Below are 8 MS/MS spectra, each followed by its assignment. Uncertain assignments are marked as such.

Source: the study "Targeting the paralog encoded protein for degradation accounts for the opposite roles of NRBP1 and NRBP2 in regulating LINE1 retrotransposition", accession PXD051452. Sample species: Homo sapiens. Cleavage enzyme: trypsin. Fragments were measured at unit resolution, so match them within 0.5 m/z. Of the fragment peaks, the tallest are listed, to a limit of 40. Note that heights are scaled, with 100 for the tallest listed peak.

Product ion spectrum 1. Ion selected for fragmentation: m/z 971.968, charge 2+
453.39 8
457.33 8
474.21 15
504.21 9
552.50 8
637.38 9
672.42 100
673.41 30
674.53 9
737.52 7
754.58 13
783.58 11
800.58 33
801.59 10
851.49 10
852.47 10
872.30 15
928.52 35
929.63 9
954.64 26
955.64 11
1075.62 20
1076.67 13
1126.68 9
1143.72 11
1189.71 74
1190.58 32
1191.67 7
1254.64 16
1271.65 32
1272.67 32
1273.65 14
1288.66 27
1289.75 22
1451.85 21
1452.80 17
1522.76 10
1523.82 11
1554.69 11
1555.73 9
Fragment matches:
504.21	y4
672.42	y6
800.58	y7
928.52	y8
1075.62	y9
1189.71	y10
1288.66	y11
1451.85	y12
1522.76	y13
872.30	y15^2+
754.58	b7
1143.72	b10
1271.65	b11
1554.69	b14
783.58	y7-NH3
474.21	b5-H2O
637.38	b6-H2O
737.52	b7-NH3
851.49	b8-NH3
1126.68	b10-NH3
1254.64	b11-NH3
673.41	y6 isotope
801.59	y7 isotope
929.63	y8 isotope
1076.67	y9 isotope
1190.58	y10 isotope
1272.67	b11 isotope
1289.75	y11 isotope
1452.80	y12 isotope
1523.82	y13 isotope
1555.73	b14 isotope
Best match: SLGYAYVNFQQPADAE(+14.02)R (likely, 80%); else something unlisted (unlikely, 20%)

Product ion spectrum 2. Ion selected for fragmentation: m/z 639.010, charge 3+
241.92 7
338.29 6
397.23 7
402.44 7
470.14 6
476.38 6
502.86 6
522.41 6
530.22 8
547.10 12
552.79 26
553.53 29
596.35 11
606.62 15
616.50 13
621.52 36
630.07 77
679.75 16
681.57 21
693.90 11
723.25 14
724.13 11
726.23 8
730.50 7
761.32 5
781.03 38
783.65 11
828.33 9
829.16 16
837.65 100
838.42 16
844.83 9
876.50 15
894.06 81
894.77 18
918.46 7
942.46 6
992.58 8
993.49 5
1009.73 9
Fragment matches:
530.22	y4
630.07	y11^2+
679.75	y12^2+
723.25	y13^2+
781.03	y14^2+
837.65	y15^2+
894.06	y16^2+
596.35	y16^3+
470.14	b4
621.52	y11-H2O^2+
338.29	b3-NH3
476.38	b9-H2O^2+
828.33	b15^2+ or y15-H2O^2+
Best match: KILDSVGIE(+14.02)ADDDRLNK (unlikely, 30%); else KILDSVGIEADDD(+14.02)RLNK (unlikely, 20%); else KILDSVGIEADD(+14.02)DRLNK (unlikely, 20%); else KILDSVGIEAD(+14.02)DDRLNK (unlikely, 15%); else something unlisted (unlikely, 15%)
Localization is not certain.

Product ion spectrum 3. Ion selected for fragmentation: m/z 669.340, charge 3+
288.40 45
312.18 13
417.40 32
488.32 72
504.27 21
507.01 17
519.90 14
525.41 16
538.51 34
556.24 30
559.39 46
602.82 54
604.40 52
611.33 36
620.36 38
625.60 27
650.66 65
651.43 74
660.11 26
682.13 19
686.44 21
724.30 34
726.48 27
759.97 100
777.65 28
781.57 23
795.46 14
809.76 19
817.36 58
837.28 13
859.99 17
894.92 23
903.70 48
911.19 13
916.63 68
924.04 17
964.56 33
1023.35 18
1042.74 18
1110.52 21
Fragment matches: nothing assigned
Best match: none found

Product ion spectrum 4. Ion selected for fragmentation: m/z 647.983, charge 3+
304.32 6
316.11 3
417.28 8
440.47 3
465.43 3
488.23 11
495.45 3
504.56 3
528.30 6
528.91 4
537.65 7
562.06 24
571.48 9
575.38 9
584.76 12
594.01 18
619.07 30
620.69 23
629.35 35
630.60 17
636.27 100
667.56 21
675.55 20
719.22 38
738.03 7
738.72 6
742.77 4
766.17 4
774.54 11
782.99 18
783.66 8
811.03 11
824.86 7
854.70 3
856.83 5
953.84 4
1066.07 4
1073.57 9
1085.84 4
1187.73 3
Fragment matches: nothing assigned
Best match: not identified

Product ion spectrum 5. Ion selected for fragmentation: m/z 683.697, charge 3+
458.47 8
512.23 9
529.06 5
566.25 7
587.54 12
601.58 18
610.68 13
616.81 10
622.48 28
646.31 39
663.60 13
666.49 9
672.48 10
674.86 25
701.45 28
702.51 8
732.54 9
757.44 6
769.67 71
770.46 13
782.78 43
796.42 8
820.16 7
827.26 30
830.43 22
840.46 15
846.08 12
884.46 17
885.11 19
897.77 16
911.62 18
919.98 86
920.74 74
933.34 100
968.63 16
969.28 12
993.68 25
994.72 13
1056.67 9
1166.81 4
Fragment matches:
458.47	y4
587.54	y5
701.45	y6
830.43	y7
993.68	y8
769.67	y12^2+
827.26	y13^2+
884.46	y14^2+
919.98	y15^2+
512.23	b5
1056.67	b9
529.06	b9^2+
610.68	b10^2+
674.86	b11^2+
796.42	b13^2+
846.08	b14^2+
601.58	b10-H2O^2+
702.51	y6 isotope
994.72	y8 isotope
Best match: (+26.02)-LAADDFRLKYENEVALR (possible, 55%); else something unlisted (possible, 45%)

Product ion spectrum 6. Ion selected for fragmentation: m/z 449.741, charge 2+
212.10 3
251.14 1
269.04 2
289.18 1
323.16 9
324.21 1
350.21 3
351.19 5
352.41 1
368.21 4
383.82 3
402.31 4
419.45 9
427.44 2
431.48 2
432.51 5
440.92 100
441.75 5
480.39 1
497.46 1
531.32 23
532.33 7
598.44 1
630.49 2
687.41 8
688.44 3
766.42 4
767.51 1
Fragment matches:
289.18	y2
402.31	y3
531.32	y4
630.49	y5
687.41	y6
212.10	b2
368.21	b4
251.14	b3-H2O
350.21	b4-H2O
351.19	b4-NH3
440.92	p-H2O^2+
532.33	y4 isotope
688.44	y6 isotope
Best match: (+26.02)-ANGVEINR (probable, 85%); else something unlisted (unlikely, 15%)
Order not shown by the fragments: A1-N2, N7-R8

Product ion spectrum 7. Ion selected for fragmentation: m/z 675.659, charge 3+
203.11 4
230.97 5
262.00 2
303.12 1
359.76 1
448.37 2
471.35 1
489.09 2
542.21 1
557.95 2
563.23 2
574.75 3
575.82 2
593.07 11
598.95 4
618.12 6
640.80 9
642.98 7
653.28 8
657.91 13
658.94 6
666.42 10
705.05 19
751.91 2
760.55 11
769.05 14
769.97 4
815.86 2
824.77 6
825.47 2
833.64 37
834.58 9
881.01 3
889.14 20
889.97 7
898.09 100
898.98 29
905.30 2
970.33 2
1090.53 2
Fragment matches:
574.75	y10^2+
618.12	y11^2+
769.05	y14^2+
898.09	y16^2+
230.97	b2
489.09	b4
593.07	y16-H2O^3+
640.80	y17-H2O^3+
203.11	a2
705.05	y13^2+ or y6
833.64	y15^2+ or b15^2+
889.14	y16-H2O^2+ or y16-NH3^2+
Best match: SE(+14.02)EEQSSSSVKKDETNVK (unlikely, 35%); else something unlisted (likely, 65%)

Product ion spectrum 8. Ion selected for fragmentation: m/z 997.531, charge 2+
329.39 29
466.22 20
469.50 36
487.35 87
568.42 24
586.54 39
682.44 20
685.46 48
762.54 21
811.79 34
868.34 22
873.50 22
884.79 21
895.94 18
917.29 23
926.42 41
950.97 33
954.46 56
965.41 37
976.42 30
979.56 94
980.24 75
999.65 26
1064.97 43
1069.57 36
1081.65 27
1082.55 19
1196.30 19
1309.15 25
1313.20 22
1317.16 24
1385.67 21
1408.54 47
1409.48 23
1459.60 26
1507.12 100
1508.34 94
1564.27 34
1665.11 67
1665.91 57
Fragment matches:
329.39	y3
487.35	y5
586.54	y6
685.46	y7
1069.57	y11
682.44	b6
811.79	b7
1081.65	b10
568.42	y6-H2O
1082.55	b10 isotope
Best match: (+26.02)-DQLSVLENGVDIVVGTPGR (probable, 85%); else something unlisted (unlikely, 15%)
Order not shown by the fragments: D1-L6, G9-V10, D11-I12, G15-T16, P17-R19